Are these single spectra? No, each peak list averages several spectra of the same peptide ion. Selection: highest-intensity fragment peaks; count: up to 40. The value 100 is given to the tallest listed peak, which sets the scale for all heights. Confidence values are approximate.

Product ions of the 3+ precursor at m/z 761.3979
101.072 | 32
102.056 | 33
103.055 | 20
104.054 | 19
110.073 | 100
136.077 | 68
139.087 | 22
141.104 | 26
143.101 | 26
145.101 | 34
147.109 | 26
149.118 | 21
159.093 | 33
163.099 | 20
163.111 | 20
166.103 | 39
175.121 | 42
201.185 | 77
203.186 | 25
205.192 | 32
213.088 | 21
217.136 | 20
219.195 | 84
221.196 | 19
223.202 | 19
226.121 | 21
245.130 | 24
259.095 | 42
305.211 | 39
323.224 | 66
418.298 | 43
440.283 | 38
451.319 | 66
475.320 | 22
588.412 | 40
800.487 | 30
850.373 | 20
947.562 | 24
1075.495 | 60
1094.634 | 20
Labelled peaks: 175.121 y1; 850.373 y7; 1075.495 y9; 418.298 b1; 475.320 b2; 588.412 b3; 800.487 b5; 947.562 b6; 1094.634 b7; 101.072 Imm-Q; 102.056 Imm-E; 104.054 Imm-M; 305.211 tag ion
Potential peptides:
  (itraq8)-IGLPDFFIPQGTQEEMR - 99%
PTMs: an iTRAQ 8-plex tag on the N-terminus | Molecular formula: C96[13C]7H160N25[15N]O30S | Intensity explained: 30% | Cleavages seen: 9 of 16 | Protein match: 1-deoxy-D-xylulose-5-phosphate synthase (dxs, P77488) | Residues: 585-601 | Species: Escherichia coli | Order not fixed by the main ion series: P4-D5, P9-Q10, G11-M16

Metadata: This one is from Escherichia coli. The spectra were recorded with HCD fragmentation.